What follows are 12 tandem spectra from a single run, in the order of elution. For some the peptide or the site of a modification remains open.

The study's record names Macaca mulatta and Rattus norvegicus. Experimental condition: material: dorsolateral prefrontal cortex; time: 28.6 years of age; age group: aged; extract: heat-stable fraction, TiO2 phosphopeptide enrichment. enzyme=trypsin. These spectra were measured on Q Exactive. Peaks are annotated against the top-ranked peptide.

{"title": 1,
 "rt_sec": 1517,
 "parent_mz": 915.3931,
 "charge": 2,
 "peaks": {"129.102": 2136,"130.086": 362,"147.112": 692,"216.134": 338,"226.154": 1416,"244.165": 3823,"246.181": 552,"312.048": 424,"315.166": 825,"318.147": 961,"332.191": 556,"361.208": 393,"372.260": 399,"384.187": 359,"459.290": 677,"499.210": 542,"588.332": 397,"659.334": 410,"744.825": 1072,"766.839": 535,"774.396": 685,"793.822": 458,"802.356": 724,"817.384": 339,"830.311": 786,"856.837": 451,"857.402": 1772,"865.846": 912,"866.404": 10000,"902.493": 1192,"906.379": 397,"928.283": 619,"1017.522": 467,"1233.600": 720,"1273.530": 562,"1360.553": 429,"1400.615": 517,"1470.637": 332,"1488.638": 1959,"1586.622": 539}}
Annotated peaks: 147.112 [y1 +K]; 244.165 [y2 +P]; 372.260 [y3 +K]; 459.290 [y4 +S]; 588.332 [y5 +E]; 774.396 [y7 +GE]; 902.493 [y8 +K]; 1017.522 [y9 +D]; 1233.600 [y11 +SE]; 315.166 [b3 +KAD]; 928.283 [b8]; 1586.622 [b14]; 793.822 [b14(2+)]; 129.102 [y1-H2O]; 130.086 [y1-NH3]; 226.154 [y2-H2O]; 766.839 [y14-H3PO4(2+)]; 802.356 [y15-H3PO4(2+)]; 384.187 [b4-H3PO4]; 499.210 [b5-H3PO4]; 830.311 [b8-H3PO4]; 1273.530 [b12-H3PO4]; 1360.553 [b13-H3PO4]; 1488.638 [b14-H3PO4]; 744.825 [b14-H3PO4(2+)]; 866.404 [p-H3PO4(2+)]; 906.379 [p-H2O(2+)]; 216.134 [internal SK]
Best hit: KADS(+79.97)DSEDKGEESKPK (prob. 0.98)

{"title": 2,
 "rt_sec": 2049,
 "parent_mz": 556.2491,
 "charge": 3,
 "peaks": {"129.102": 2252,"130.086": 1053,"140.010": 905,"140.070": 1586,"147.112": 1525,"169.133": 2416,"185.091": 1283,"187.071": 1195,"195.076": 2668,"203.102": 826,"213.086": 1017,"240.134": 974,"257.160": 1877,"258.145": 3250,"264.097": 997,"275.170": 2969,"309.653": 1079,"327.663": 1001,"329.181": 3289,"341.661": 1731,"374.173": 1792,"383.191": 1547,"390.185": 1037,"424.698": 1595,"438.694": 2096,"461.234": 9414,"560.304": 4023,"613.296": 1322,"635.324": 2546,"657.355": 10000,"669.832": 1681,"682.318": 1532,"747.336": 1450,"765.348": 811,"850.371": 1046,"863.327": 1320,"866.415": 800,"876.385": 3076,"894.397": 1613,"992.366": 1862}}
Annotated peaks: 147.112 [y1 +K]; 275.170 [y2 +Q]; 461.234 [y4 +GE]; 560.304 [y5 +V]; 657.355 [y6 +P]; 329.181 [y6(2+)]; 635.324 [y11(2+)]; 129.102 [y1-H2O]; 130.086 [y1-NH3]; 257.160 [y2-H2O]; 258.145 [y2-NH3]; 669.832 [y12-H3PO4(2+)]; 213.086 [b2-H2O]; 327.663 [b6-H3PO4(2+)]; 863.327 [b7-H2O]; 992.366 [b8-H2O]; 203.102 [a2]; 187.071 [internal GE]; 383.191 [internal EPVG]; 613.296 [internal PTREE]
Best hit: ETS(+79.97)PTREEPVGEQK (prob. 0.95)

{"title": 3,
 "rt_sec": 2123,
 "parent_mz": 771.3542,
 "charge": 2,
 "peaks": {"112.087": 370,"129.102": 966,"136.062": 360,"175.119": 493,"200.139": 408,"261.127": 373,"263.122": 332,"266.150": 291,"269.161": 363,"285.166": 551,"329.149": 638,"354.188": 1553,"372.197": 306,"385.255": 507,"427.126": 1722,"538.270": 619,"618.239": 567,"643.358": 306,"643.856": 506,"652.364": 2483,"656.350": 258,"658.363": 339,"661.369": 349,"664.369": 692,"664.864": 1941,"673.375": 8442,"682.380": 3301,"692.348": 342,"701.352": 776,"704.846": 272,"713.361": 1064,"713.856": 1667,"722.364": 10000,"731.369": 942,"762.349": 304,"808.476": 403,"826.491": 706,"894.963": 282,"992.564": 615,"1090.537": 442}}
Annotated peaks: 175.119 [y1 +R]; 385.255 [y3 +PI]; 826.491 [y7]; 1090.537 [y9 +PS(+79.97)]; 285.166 [b2 +RQ]; 808.476 [y7-H2O]; 992.564 [y9-H3PO4]; 354.188 [b3-H3PO4]; 618.239 [b5-H3PO4]; 722.364 [p-H3PO4(2+)]; 762.349 [p-H2O(2+)]; 112.087 [imm. R-NH3]
Best hit: RQS(+79.97)PS(+79.97)PSTRPIR (prob. 0.60); else RQS(+79.97)PSPS(+79.97)TRPIR (prob. 0.20); else RQS(+79.97)PSPST(+79.97)RPIR (prob. 0.05)
The fragments leave the site open.

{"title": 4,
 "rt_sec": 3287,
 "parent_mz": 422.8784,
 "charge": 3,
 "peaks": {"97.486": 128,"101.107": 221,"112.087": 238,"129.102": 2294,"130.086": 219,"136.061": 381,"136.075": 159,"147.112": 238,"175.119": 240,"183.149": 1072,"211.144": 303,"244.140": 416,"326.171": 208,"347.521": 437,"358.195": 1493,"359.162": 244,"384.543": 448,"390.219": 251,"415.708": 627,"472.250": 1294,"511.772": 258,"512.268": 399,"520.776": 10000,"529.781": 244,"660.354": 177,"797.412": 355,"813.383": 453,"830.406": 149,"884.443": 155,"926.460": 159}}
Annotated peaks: no assignments
Best hit: no confident match

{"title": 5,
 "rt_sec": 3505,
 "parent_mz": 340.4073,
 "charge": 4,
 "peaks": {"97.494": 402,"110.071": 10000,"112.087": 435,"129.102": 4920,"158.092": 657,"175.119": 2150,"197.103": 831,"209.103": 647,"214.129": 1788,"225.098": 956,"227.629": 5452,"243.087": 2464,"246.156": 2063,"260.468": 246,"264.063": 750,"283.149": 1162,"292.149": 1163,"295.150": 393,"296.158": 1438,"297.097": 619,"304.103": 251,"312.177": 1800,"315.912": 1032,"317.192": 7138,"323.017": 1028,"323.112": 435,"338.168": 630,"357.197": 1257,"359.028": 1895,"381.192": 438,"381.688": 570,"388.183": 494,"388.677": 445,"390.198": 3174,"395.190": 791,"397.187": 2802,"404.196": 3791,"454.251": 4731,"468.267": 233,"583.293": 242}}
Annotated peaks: 175.119 [y1 +R]; 246.156 [y2 +A]; 317.192 [y3 +A]; 454.251 [y4 +H]; 227.629 [y4(2+)]; 296.158 [y5(2+) +H]; 397.187 [y7(2+) +DS]; 214.129 [b2 +RG]; 158.092 [y1-NH3]; 388.183 [y7-H2O(2+)]; 388.677 [y7-NH3(2+)]; 197.103 [b2-NH3]; 283.149 [b3-H3PO4]; 468.267 [b5-H3PO4]; 583.293 [b6-H3PO4]; 292.149 [b6-H3PO4(2+)]; 404.196 [b8-H3PO4(2+)]; 315.912 [p-H3PO4(4+)]; 209.103 [internal HA]; 225.098 [internal SH]; 110.071 [imm. H]; 112.087 [imm. R-NH3]
Best hit: RGS(+79.97)GKDSHHAAR (prob. 0.98)

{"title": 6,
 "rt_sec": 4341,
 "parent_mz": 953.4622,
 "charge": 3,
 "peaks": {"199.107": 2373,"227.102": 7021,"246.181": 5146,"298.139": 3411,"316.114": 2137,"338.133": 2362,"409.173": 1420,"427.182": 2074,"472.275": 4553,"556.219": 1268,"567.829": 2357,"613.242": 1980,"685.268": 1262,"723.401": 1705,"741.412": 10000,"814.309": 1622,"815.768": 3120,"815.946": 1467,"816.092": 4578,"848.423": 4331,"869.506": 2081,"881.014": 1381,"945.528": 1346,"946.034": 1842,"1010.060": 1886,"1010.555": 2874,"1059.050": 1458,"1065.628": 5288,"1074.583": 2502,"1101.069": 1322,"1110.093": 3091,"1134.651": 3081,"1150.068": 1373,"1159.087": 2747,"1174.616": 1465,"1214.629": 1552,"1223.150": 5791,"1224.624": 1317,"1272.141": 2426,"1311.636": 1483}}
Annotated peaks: 246.181 [y2 +VK]; 472.275 [y4 +PE]; 741.412 [y7 +PTA]; 869.506 [y8 +K]; 1065.628 [y10 +PV]; 815.946 [y15(2+)]; 1059.050 [y19(2+)]; 1159.087 [y21(2+) +AE]; 1272.141 [y23(2+) +PE]; 848.423 [y23(3+)]; 316.114 [b3 +GEE]; 613.242 [b6 +PEA]; 723.401 [y7-H2O]; 1134.651 [y11-H3PO4]; 567.829 [y11-H3PO4(2+)]; 881.014 [y17-H3PO4(2+)]; 945.528 [y18-H3PO4(2+)]; 1010.060 [y19-H3PO4(2+)]; 1074.583 [y20-H3PO4(2+)]; 1110.093 [y21-H3PO4(2+)]; 1174.616 [y22-H3PO4(2+)]; 1223.150 [y23-H3PO4(2+)]; 199.107 [internal PT]; 227.102 [internal EP]; 298.139 [internal PEA]; 427.182 [internal EPEA]; 685.268 [internal PEAEEE]; 946.034 [y18-H3PO4(2+) iso1]; 1010.555 [y19-H3PO4(2+) iso1]
Best hit: GEEPEAEEEEVAAKKS(+79.97)PVKPTAPEVK (prob. 0.99)

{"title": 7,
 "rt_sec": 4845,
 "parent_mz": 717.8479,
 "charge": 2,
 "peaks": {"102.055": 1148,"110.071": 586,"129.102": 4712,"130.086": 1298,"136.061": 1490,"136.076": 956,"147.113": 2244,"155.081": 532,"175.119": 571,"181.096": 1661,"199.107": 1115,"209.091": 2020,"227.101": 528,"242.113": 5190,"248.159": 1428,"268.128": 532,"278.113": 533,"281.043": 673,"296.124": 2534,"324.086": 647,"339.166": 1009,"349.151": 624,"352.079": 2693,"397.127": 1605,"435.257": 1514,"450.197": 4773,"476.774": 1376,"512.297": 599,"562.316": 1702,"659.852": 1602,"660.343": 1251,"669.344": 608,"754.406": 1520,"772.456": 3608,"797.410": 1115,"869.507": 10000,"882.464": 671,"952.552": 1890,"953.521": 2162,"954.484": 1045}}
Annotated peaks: 147.113 [y1 +K]; 248.159 [y2 +T]; 562.316 [y5 +SNL]; 772.456 [y7 +PI]; 869.507 [y8 +P]; 435.257 [y8(2+)]; 227.101 [b2 +EP]; 129.102 [y1-H2O]; 130.086 [y1-NH3]; 952.552 [y9-H3PO4]; 476.774 [y9-H3PO4(2+)]; 512.297 [y10-H3PO4(2+)]; 209.091 [b2-H2O]; 296.124 [b3-H2O]; 102.055 [a1]; 199.107 [a2]
Best hit: EPSAT(+79.97)PPISNLTK (prob. 0.99)

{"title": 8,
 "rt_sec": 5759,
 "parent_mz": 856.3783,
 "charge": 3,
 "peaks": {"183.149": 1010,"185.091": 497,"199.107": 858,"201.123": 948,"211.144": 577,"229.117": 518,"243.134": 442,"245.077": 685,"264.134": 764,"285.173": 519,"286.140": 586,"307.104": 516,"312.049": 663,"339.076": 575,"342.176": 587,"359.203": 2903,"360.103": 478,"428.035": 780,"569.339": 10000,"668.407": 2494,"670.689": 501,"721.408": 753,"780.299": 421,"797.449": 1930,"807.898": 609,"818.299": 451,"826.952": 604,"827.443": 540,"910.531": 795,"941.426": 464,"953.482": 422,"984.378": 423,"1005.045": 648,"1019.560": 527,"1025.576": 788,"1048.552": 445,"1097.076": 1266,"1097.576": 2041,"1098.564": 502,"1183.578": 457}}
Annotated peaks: 359.203 [y3 +PSR]; 569.339 [y5 +PI]; 285.173 [y5(2+)]; 668.407 [y6 +V]; 797.449 [y7 +E]; 910.531 [y8 +L]; 286.140 [b3 +VAD]; 342.176 [y3-NH3]; 780.299 [b15-H3PO4(2+)]; 183.149 [internal PI-CO]; 185.091 [internal PS]; 201.123 [internal DL-CO]; 211.144 [internal PI]; 229.117 [internal DL]; 243.134 [internal LE]; 245.077 [internal ED]; 360.103 [internal DED]
Best hit: VADAKGDSES(+79.97)EEDEDLEVPIPSR (prob. 0.45); else VADAKGDS(+79.97)ESEEDEDLEVPIPSR (prob. 0.45)
The fragments leave the site open.

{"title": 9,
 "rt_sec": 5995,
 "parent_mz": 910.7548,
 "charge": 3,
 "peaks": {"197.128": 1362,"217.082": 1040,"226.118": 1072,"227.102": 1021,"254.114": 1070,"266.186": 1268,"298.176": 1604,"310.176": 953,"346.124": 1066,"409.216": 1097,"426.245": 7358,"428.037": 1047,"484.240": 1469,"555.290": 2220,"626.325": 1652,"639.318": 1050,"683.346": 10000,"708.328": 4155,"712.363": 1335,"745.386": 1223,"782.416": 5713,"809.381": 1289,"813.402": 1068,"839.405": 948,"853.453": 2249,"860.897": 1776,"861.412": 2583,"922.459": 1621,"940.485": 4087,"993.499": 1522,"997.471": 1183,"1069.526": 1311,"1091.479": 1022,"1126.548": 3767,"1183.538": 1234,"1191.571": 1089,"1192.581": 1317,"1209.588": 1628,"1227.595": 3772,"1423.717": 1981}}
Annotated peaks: 426.245 [y4]; 555.290 [y5 +E]; 626.325 [y6 +A]; 683.346 [y7 +G]; 782.416 [y8 +V]; 853.453 [y9 +A]; 940.485 [y10 +S]; 1069.526 [y11 +E]; 1126.548 [y12 +G]; 1227.595 [y13 +T]; 1423.717 [y15 +PV]; 712.363 [y15(2+)]; 1091.479 [b11]; 409.216 [y4-NH3]; 708.328 [b8-H3PO4]; 809.381 [b9-H3PO4]; 922.459 [b10-H3PO4]; 993.499 [b11-H3PO4]; 197.128 [internal PV]; 217.082 [internal SE]; 227.102 [internal PE]; 298.176 [internal PVT]; 484.240 [internal PVTGE]
Best hit: GGQAS(+79.97)PEVTLASEPVTGESAVGAEPGPR (prob. 0.98)

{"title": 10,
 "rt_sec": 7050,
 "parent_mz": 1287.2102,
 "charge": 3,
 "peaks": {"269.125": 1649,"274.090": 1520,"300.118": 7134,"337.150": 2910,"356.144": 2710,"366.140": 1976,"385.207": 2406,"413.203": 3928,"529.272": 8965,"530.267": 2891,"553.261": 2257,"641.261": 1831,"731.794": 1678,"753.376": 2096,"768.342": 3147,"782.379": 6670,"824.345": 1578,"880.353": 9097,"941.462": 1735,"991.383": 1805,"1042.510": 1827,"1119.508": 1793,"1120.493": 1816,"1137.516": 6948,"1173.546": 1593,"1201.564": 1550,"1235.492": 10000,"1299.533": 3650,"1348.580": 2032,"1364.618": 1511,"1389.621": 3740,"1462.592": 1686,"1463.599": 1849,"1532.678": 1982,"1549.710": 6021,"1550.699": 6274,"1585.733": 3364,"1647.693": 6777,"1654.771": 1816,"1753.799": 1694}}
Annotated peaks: 529.272 [y4]; 880.353 [y7 +PSS(+79.97)]; 1235.492 [y10 +PEE]; 1348.580 [y11 +L]; 1463.599 [y12 +D]; 1647.693 [y14 +PS]; 824.345 [y14(2+)]; 1299.533 [b12]; 1462.592 [b13 +Y]; 782.379 [y7-H3PO4]; 991.383 [y8-H2O]; 1137.516 [y10-H3PO4]; 1549.710 [y14-H3PO4]; 337.150 [b3-H2O]; 1201.564 [b12-H3PO4]; 1364.618 [b13-H3PO4]; 300.118 [internal PSD]; 356.144 [internal PEE]; 413.203 [internal PSDL]
Best hit: EPQPS(+79.97)PPAQETGYSTLAQSYPSDLPEEPSS(+79.97)PQER (prob. 0.35); else EPQPS(+79.97)PPAQETGYSTLAQSYPSDLPEEPS(+79.97)SPQER (prob. 0.05); else EPQPSPPAQETGY(+79.97)STLAQSYPSDLPEEPSS(+79.97)PQER (prob. 0.05)
The fragments leave the site open.

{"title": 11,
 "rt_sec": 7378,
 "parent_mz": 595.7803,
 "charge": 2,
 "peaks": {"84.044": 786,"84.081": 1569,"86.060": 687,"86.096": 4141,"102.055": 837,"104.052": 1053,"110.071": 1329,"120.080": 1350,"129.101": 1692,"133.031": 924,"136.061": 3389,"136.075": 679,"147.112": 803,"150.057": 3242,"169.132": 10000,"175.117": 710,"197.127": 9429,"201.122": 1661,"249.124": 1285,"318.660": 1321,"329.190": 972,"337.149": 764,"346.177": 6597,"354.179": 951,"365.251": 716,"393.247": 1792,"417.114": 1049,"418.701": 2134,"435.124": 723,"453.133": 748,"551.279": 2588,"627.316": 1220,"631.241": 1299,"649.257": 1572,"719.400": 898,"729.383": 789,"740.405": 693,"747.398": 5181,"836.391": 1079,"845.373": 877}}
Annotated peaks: 150.057 [y1 +M]; 249.124 [y2 +V]; 346.177 [y3 +P]; 453.133 [b4]; 649.257 [b6 +PV]; 845.373 [b8 +PV]; 435.124 [b4-H2O]; 551.279 [b6-H3PO4]; 631.241 [b6-H2O]; 747.398 [b8-H3PO4]; 393.247 [internal PVPV]; 104.052 [imm. M]
Best hit: SPTS(+79.97)PVPVPVM (prob. 0.55); else S(+79.97)PTSPVPVPVM (prob. 0.35); else SPT(+79.97)SPVPVPVM (prob. 0.10)
The fragments leave the site open.

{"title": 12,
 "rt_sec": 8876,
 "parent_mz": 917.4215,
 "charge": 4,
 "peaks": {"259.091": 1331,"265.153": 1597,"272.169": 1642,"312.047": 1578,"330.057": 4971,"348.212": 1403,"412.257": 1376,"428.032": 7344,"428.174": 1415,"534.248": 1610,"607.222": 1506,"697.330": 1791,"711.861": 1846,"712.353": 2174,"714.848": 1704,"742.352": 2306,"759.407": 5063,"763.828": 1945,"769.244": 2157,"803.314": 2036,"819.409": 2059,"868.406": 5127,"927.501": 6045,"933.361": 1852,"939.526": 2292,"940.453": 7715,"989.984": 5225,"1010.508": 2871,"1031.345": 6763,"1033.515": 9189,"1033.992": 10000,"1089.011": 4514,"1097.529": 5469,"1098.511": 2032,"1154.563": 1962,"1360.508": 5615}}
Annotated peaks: 272.169 [y2 +PR]; 759.407 [y13(2+)]; 940.453 [y16(2+) +C(+57.02)SD]; 989.984 [y17(2+) +V]; 1033.515 [y18(2+) +S]; 1097.529 [y19(2+) +Q]; 769.244 [b7]; 1031.345 [b9 +FD]; 1360.508 [b12 +ISE]; 1089.011 [y19-NH3(2+)]; 933.361 [b9-H3PO4]; 607.222 [b11-H2O(2+)]
Best hit: RGS(+79.97)DASDFDISEIQSVC(+57.02)SDVETVPQTHRPTPR (prob. 0.55); else RGSDAS(+79.97)DFDISEIQSVC(+57.02)SDVETVPQTHRPTPR (prob. 0.30)
The fragments leave the site open.